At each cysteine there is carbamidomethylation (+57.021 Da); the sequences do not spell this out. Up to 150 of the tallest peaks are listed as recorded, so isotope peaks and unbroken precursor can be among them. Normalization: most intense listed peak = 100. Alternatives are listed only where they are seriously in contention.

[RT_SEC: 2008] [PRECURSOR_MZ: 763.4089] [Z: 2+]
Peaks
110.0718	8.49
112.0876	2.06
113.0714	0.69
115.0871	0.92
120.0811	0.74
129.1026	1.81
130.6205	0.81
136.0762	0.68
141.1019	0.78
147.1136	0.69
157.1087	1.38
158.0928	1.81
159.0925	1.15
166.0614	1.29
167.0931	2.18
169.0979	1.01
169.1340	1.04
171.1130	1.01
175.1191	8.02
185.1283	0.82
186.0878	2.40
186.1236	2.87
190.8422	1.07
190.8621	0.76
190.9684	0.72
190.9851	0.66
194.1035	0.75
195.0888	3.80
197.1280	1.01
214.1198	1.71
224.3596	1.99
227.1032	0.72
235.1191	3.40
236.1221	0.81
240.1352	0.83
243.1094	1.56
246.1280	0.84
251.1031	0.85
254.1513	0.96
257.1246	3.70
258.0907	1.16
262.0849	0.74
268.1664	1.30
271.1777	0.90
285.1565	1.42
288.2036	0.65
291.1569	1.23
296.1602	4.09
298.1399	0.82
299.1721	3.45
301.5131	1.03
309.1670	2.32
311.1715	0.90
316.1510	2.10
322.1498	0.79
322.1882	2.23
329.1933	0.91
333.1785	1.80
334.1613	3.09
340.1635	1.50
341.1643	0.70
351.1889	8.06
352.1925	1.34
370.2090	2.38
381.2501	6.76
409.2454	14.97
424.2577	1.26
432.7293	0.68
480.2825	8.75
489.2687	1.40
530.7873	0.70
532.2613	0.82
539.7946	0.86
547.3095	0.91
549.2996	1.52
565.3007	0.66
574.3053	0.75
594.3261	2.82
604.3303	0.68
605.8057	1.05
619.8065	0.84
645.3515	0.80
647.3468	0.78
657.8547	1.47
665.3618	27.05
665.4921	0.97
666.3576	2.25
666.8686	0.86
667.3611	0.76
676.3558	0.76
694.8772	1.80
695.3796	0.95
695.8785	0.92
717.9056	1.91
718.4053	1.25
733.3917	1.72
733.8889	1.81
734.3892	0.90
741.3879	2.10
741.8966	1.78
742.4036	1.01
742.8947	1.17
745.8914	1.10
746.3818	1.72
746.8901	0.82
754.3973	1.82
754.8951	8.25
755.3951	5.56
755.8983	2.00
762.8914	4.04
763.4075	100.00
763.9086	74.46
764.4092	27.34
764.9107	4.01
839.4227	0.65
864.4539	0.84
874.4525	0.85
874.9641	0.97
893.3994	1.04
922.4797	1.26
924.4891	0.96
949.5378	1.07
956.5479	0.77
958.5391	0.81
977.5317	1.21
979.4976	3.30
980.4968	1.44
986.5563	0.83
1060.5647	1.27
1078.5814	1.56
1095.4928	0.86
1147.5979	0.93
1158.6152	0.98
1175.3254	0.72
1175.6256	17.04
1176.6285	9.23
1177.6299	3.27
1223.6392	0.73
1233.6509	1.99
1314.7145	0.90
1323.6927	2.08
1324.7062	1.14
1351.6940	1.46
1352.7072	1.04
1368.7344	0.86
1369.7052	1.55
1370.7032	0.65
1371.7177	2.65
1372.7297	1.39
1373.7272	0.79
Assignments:
- y1 +R, 175.1191
- y2 +L, 288.2036
- y7, 922.4797
- y8 +G, 979.4976
- y10 +PV, 1175.6256
- y12++ +GR, 694.8772
- b2 +HG, 195.0888
- b3 +R, 351.1889
- b5 +PV, 547.3095
- b6 +G, 604.3303
- b8 +PY, 864.4539
- b8++, 432.7293
- b9 +L, 977.5317
- b9++, 489.2687
- b10 +T, 1078.5814
- b10++, 539.7946
- b11++ +C, 619.8065
- b12 +L, 1351.6940
- b12++, 676.3558
- y1-H2O, 157.1087
- y1-NH3, 158.0928
- y2-NH3, 271.1777
- y4-NH3, 532.2613
- y11-NH3++, 657.8547
- y12-NH3, 1371.7177
- b3-H2O, 333.1785
- b3-NH3, 334.1613
- b10-H2O, 1060.5647
- b10-H2O++, 530.7873
- a2, 167.0931
- a9, 949.5378
- a12, 1323.6927
- p-H2O++, 754.3973
- p-NH3++, 754.8951
- p++, 763.4075
- internal PVG, 254.1513
- Imm-H, 110.0718
- Imm-R-NH3, 112.0876
- Imm-Y, 136.0762
- b3 isotope, 352.1925
- y12++ isotope, 695.3796
- y12++ 2nd isotope, 695.8785
- p-NH3++ isotope, 755.3951
- p-NH3++ 2nd isotope, 755.8983
- p++ isotope, 763.9086
- p++ 2nd isotope, 764.4092
- p++ 3rd isotope, 764.9107
- y8 isotope, 980.4968
- y10 isotope, 1176.6285
- y10 2nd isotope, 1177.6299
- a12 isotope, 1324.7062
- b12 isotope, 1352.7072
- y12-NH3 isotope, 1372.7297
- y12-NH3 2nd isotope, 1373.7272
Top hit: HGRPVGPYLTCLR
Estimated confidence: 0.99
PTMs: only the fixed ones
Formula: C67H108N22O17S
Calculated monoisotopic mass: 1524.7984 Da
Mass error: +3.2 ppm
Cleavages seen: 10 of 12
Protein match: PadR family transcriptional regulator (OGH68_01325, A0ABY6I3A6)
Protein positions: 148-160
Measured neutral mass: 1524.803 Da
Order not fixed by the main ion series: P4-V5, P7-Y8

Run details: Species: Streptomyces peucetius subsp. caesius. Digestion was done with trypsin. Spectra were recorded on Q Exactive HF using HCD fragmentation.